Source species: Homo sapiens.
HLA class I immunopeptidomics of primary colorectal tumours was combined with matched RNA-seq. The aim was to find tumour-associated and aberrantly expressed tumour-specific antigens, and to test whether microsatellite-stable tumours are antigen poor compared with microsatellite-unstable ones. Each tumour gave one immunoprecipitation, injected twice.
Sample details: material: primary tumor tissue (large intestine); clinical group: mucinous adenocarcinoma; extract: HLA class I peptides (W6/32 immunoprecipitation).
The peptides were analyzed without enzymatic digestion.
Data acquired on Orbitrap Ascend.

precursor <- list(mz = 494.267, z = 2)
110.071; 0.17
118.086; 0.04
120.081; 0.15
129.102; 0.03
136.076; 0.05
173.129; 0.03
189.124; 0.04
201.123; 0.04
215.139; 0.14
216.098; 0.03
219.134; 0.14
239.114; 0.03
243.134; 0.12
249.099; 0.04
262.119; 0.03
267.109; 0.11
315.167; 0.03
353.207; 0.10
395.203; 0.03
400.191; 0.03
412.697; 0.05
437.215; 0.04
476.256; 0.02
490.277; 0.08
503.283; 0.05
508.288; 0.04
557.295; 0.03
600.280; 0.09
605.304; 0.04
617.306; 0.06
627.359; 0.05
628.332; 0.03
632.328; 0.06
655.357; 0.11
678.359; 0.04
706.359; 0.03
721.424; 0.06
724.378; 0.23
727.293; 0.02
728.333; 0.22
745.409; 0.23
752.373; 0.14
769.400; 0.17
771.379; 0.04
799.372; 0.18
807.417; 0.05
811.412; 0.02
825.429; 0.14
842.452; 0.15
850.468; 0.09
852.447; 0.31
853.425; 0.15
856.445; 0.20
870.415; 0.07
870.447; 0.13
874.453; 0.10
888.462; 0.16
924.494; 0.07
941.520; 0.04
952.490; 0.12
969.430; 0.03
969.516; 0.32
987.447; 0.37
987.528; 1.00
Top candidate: HEKIFNTV (99%)
Mods: none
Elemental formula: C45H70N12O13
Theoretical neutral mass: 986.5185 Da
Explained intensity: 42%
Bond coverage: 7 of 7
Source protein: Rho GTPase-activating protein 26 (ARHGAP26, Q9UNA1)
Protein positions: 564-571
Observed mass: 986.519 Da
Explained peaks:
110.07	imm H
118.09	y1
120.08	imm F
201.12	y2-H2O
219.13	y2
239.11	a2
249.10	b2-H2O
267.11	b2
315.17	y3-H2O
395.20	b3
490.28	b4-H2O
508.29	b4
627.36	a5
655.36	b5
721.42	y6
752.37	b6-NH3
769.40	b6
842.45	a7
850.47	y7
853.43	b7-NH3
870.45	b7
987.53	prec